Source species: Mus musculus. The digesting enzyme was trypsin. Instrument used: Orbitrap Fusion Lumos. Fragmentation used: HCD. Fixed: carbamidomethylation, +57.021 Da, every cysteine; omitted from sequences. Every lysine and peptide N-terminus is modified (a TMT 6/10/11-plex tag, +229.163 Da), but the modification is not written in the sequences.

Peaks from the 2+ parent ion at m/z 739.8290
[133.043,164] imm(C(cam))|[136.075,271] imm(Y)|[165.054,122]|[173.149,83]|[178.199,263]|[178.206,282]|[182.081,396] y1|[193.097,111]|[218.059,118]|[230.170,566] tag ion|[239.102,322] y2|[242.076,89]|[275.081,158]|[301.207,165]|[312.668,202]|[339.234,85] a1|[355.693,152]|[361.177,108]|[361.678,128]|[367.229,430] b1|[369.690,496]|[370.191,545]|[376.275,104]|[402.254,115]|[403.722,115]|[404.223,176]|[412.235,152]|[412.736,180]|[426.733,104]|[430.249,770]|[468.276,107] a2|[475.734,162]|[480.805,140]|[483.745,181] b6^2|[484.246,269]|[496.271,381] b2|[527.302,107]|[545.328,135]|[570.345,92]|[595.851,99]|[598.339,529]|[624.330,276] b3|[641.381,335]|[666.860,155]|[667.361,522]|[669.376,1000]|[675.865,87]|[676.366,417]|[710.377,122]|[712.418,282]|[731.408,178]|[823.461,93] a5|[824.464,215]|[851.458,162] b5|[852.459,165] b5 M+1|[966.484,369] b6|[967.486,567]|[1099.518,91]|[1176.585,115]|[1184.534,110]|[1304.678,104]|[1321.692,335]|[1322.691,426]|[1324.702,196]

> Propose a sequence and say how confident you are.
#1 HEQNIDCGGGY (prob. 0.99)